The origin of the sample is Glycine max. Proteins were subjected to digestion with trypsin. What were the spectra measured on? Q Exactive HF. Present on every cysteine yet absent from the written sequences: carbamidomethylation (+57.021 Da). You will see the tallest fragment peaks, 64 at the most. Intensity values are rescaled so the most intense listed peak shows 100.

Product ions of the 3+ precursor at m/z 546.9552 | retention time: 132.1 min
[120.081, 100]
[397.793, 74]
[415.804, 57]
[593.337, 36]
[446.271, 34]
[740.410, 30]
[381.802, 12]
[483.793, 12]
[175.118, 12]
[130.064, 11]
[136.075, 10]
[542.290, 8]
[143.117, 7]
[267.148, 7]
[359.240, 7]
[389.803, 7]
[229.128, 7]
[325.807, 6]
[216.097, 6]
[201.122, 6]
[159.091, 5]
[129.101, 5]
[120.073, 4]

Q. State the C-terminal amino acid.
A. Arginine, i.e. R.

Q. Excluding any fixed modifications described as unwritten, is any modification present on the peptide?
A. No, there is none to report.

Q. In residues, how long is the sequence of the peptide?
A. 14 residues.

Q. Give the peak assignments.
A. imm F 120.08 | y5 593.34 | y4 446.27 | y6 740.41 | y1 175.12 | b5 542.29 | y3 359.24 | y2-NH3 229.13 | b2 216.10 | int SI 201.12

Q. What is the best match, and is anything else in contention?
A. TNLNVEEVFFSIAR
P(correct): 0.99
Runners-up: none

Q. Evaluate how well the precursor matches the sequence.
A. m/z calculated: 546.9544. Resulting error: +1.5 ppm.

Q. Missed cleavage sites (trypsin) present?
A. No missed sites.